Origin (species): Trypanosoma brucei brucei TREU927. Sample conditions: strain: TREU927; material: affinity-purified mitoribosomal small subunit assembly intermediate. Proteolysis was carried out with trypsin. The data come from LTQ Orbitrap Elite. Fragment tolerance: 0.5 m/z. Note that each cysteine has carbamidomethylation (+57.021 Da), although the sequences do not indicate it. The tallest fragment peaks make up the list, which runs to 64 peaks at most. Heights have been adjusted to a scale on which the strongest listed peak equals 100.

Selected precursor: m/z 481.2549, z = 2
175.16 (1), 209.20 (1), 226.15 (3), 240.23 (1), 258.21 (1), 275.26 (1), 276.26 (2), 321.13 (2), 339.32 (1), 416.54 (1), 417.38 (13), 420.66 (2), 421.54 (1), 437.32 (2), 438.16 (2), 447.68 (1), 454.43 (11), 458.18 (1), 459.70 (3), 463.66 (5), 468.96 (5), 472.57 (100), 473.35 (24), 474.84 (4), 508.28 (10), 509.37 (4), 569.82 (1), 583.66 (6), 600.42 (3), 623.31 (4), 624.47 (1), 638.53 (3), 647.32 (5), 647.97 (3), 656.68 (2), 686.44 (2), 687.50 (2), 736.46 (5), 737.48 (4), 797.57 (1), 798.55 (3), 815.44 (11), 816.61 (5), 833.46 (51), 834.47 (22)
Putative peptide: KPLDTMEK
Confidence: high, 99%
Also possible: none in contention
Theoretical neutral mass: 960.4950 Da
Matched intensity: 73%
Cleavages seen: 6 of 7
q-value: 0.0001
Source protein: Uncharacterized protein (Tb05.30H13.670, Q57VB2)
Position in protein: 120-127
Organism: Trypanosoma brucei
Precursor neutral mass: 960.495 Da
Interpreted peaks: y4 508.28; y5 623.31; y6 736.46; y7 833.46; y7^2 417.38; b2 226.15; b4 454.43; b6 686.44; b7 815.44; b3-18 321.13; b7-17 798.55; prec-18^2 472.57; y4 M+1 509.37; y5 M+1 624.47; b7 M+1 816.61; y7 M+1 834.47